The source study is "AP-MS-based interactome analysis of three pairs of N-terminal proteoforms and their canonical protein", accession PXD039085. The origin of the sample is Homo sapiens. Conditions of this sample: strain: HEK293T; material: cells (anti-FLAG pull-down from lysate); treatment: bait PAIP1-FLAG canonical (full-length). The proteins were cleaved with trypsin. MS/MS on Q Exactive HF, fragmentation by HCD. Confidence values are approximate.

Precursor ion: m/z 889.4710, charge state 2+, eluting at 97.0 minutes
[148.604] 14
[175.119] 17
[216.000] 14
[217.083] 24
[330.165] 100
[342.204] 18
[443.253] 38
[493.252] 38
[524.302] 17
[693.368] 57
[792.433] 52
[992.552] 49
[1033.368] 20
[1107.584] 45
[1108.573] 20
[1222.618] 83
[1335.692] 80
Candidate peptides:
#1 TDLLLDDSLVSIFGNR (99%)
Elemental formula: C78H128N20O27
Calculated mass: 1776.9258 Da
Mass error: +0.9 ppm
Source protein: Peroxiredoxin-5, mitochondrial (PRDX5, P30044)
Protein positions: 161-176
Taxon: Homo sapiens
Neutral mass: 1776.927 Da
Cleavage: one end was not made by the enzyme
Marked peaks:
175.119 y1
217.083 b2
330.165 b3
342.204 internal DLL
443.253 b4
493.252 y4
693.368 y6
792.433 y7
992.552 y9
1107.584 y10
1222.618 y11
1335.692 y12